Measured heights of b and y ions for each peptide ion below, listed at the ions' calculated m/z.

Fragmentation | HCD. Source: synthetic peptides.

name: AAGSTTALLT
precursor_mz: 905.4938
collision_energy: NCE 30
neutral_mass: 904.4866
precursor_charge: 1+
productMz: [143.081,200.103,233.150,287.135,346.234,388.183,489.230,560.267,673.352,706.398,786.436]
relInt: [11.7,11.7,13.3,23.3,3.3,13.3,53.3,100.0,88.3,5.0,20.0]
ann: ["b2","b3","y2","b4","y3","b5","b6","b7","b8","y7","b9"]

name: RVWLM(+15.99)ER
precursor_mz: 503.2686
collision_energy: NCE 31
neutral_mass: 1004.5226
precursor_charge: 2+
productMz: [175.119,442.256,555.340,831.418,849.429]
relInt: [100.0,12.5,25.0,25.0,12.5]
ann: ["y1","b3","b4","b6","y6"]

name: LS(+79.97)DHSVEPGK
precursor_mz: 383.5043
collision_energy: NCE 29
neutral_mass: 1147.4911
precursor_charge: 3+
productMz: [147.113,151.097,204.134,267.091,301.187,377.198,430.230,529.298,616.330]
relInt: [27.0,2.0,31.0,4.0,100.0,14.0,6.0,6.0,20.0]
ann: ["y1","y3 2+","y2","b4 2+","y3","y7 2+","y4","y5","y6"]

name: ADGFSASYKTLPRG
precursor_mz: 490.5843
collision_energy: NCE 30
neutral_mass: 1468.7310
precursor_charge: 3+
productMz: [187.071,244.093,272.166,329.193,336.214,391.161,417.745,442.277,461.261,496.780,540.296,543.325,613.830,642.341,671.420,699.854,834.483,921.515,992.552,1079.584]
relInt: [27.0,8.0,1.0,15.0,2.0,3.0,2.0,11.0,13.0,15.0,80.0,29.0,14.0,100.0,19.0,49.0,11.0,15.0,5.0,6.0]
ann: ["b2","b3","y5 2+","y3","y6 2+","b4","y7 2+","y4","y8 2+","y9 2+","y10 2+","y5","y11 2+","y12 2+","y6","y13 2+","y7","y8","y9","y10"]

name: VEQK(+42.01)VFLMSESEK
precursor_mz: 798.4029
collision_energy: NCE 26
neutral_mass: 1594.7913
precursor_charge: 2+
productMz: [147.113,229.118,276.155,357.177,363.187,492.230,509.276,527.282,579.262,620.318,626.351,684.347,710.303,748.869,773.419,823.387,886.503,970.455,1017.544,1069.523,1239.629,1367.688]
relInt: [3.0,15.0,2.0,13.0,9.0,7.0,8.0,34.0,28.0,2.0,18.0,33.0,32.0,2.0,7.0,32.0,6.0,100.0,4.0,61.0,29.0,14.0]
ann: ["y1","b2","y2","b3","y3","y4","b8 2+","b4","y5","y10 2+","b5","y11 2+","y6","y12 2+","b6","y7","b7","y8","b8","y9","y10","y11"]

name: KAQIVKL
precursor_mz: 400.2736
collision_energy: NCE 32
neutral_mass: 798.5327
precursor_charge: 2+
productMz: [132.102,200.139,260.197,328.198,359.265,441.282,540.350,668.445,671.445]
relInt: [42.1,10.5,100.0,21.1,36.9,26.3,42.1,10.5,15.8]
ann: ["y1","b2","y2","b3","y3","b4","b5","b6","y6"]

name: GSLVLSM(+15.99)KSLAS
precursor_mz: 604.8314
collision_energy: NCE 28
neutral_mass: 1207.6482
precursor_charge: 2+
productMz: [106.050,145.061,177.087,258.145,357.213,426.728,460.250,470.297,476.263,505.298,552.310,652.333,704.365,739.365,852.450,919.492,951.518,1032.576,1103.613]
relInt: [28.2,3.8,65.4,89.7,73.1,6.4,17.9,17.9,20.5,14.1,11.5,16.7,6.4,84.6,100.0,29.5,25.6,32.1,6.4]
ann: ["y1","b2","y2","b3","b4","y8 2+","b9 2+","b5","y9 2+","y5","b11 2+","y6","b7","y7","y8","b9","y9","b10","b11"]

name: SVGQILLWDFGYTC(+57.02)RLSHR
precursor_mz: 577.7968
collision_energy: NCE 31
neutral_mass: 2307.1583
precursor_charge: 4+
productMz: [175.119,187.108,372.188,432.880,465.240,485.272,546.772,575.283,598.356,646.333,648.817,706.330,711.440,799.370,855.912,912.454,968.996]
relInt: [16.0,15.0,8.0,4.0,8.0,13.0,14.0,70.0,10.0,3.0,91.0,100.0,7.0,96.0,43.0,22.0,10.0]
ann: ["y1","b2","b4","y10 3+","y7 2+","b5","y8 2+","y9 2+","b6","y15 3+","y10 2+","y11 2+","b7","y12 2+","y13 2+","y14 2+","y15 2+"]

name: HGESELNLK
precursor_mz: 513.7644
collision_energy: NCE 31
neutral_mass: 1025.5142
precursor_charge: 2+
productMz: [147.113,195.088,260.197,270.606,324.130,327.148,374.240,384.170,411.162,440.712,487.324,540.205,616.366,653.289,703.398,767.332,832.441,880.416,889.463]
relInt: [52.0,49.0,31.0,2.0,14.0,4.0,20.0,4.0,6.0,2.0,16.0,49.0,3.0,51.0,20.0,98.0,23.0,25.0,100.0]
ann: ["y1","b2","y2","b5 2+","b3","b6 2+","y3","b7 2+","b4","b8 2+","y4","b5","y5","b6","y6","b7","y7","b8","y8"]

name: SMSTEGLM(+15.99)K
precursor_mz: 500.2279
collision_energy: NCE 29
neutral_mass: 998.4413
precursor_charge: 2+
productMz: [147.113,219.080,294.148,306.112,391.192,407.232,456.712,464.254,593.296,694.344,781.376,912.417]
relInt: [4.0,31.0,9.0,5.0,2.0,2.0,2.0,14.0,14.0,18.0,100.0,2.0]
ann: ["y1","b2","y2","b3","y7 2+","y3","y8 2+","y4","y5","y6","y7","y8"]